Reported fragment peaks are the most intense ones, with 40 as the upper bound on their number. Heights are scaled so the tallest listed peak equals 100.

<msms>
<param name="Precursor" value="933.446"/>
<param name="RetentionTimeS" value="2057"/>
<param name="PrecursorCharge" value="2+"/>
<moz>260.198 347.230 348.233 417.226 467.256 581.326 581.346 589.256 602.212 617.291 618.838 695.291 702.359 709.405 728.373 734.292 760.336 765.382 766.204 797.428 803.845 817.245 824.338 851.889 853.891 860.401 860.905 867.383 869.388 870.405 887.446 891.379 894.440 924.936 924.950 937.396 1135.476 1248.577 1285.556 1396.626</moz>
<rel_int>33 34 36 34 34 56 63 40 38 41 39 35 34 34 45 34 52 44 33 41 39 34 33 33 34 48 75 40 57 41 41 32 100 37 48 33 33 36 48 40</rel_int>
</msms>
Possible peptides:
#1 KGADVFFEC(cam)SGSPHSIK (near certain)
PTMs: carbamidomethylation on C9
Monoisotopic mass: 1864.8778 Da
Bonds covered: 8 of 16
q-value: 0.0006
Measured neutral mass: 1864.877 Da
Peak labels: 260.198 [y2]; 347.230 [y3]; 467.256 [y4-NH3]; 581.346 [y5]; 760.336 [b14++]; 765.382 [b7]; 803.845 [b15++]; 851.889 [b16-NH3++]; 860.401 [b16++]; 860.905 [b16++ isotope]; 869.388 [y16++]; 894.440 [b8]; 924.936 [prec-NH3++]; 1248.577 [y11]; 1285.556 [b12]

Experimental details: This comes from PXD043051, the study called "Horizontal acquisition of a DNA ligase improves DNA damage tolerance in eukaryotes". Species of origin: Adineta vaga. Sample details: material: whole animal soluble protein extract. Proteins were cut into peptides with trypsin. Spectrometer: timsTOF Pro.